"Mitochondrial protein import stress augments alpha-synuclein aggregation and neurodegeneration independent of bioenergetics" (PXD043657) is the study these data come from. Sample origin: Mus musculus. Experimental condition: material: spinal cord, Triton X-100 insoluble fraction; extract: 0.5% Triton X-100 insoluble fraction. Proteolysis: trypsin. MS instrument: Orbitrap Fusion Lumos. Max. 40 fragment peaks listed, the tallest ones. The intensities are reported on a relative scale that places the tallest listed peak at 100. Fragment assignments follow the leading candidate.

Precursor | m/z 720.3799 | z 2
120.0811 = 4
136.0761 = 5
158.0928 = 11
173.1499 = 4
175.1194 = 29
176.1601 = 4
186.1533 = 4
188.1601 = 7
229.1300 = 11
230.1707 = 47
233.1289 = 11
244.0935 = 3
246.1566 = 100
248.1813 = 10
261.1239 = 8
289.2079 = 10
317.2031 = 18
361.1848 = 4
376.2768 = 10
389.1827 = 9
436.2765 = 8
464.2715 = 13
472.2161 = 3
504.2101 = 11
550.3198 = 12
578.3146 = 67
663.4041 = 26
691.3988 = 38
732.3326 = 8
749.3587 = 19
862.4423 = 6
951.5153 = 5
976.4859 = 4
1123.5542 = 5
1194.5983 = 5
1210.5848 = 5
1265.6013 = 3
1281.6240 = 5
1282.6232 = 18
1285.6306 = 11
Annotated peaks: immonium F = 120.08, immonium Y = 136.08, y1-NH3 = 158.09, y1 = 175.12, y2-NH3 = 229.13, cleaved tag = 230.17, internal PY-CO = 233.13, internal QD = 244.09, y2 = 246.16, internal PY = 261.12, a1 = 289.21, b1 = 317.20, y3 = 361.18, internal PYQ = 389.18, a2 = 436.28, b2 = 464.27, y4-NH3 = 472.22, internal PYQD = 504.21, a3 = 550.32, b3 = 578.31, a4 = 663.40, b4 = 691.40, y6-NH3 = 732.33, y6 = 749.36, y7 = 862.44, b6 = 951.52, y8 = 976.49, y9 = 1123.55, b8 = 1194.60
Match: (tmt)-SFNLPYQDAR
Est. probability: 99%
Could also be: none in contention
Monoisotopic mass: 1438.7408 Da | Precursor mass error: +3.1 ppm | Explained intensity: 86% | Backbone bonds with an ion: 8 of 9 | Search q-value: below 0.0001 | Protein: ATP-binding cassette sub-family F member 1 (Abcf1, Q6P542) | Residues: 706-715 | Species: Mus musculus | Order not shown by the fragments: P5-Y6